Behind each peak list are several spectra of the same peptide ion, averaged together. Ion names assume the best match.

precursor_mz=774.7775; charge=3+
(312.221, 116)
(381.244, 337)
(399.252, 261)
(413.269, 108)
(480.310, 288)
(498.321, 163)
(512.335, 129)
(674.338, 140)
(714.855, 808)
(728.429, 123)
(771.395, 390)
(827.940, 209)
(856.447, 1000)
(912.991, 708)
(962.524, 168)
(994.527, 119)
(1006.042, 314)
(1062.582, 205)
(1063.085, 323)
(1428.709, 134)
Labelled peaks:
* 728.429 = y6+
* 994.527 = y8+
* 1428.709 = y12+
* 714.855 = y12++
* 771.395 = y13++
* 827.940 = y14++
* 856.447 = y15++
* 912.991 = y16++
* 962.524 = y17++
* 1006.042 = y18++
* 1062.582 = y19++
* 312.221 = b3+
* 399.252 = b4+
* 498.321 = b5+
* 381.244 = b4-H2O+
* 480.310 = b5-H2O+
* 413.269 = LSVL internal
* 1063.085 = y19++ iso1
Shortlist:
1. VVLSVLGLLPSSYHEALQQLR, probability 0.99
Chemical formula: C106H176N28O30
Theoretical neutral mass: 2321.3107 Da
Explained intensity: 96%
Species: Zea mays
Order not fixed by the main ion series: P10-Y13, H14-E15, A16-R21

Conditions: The sample was sourced from Zea mays. Note that fragmentation was by CID.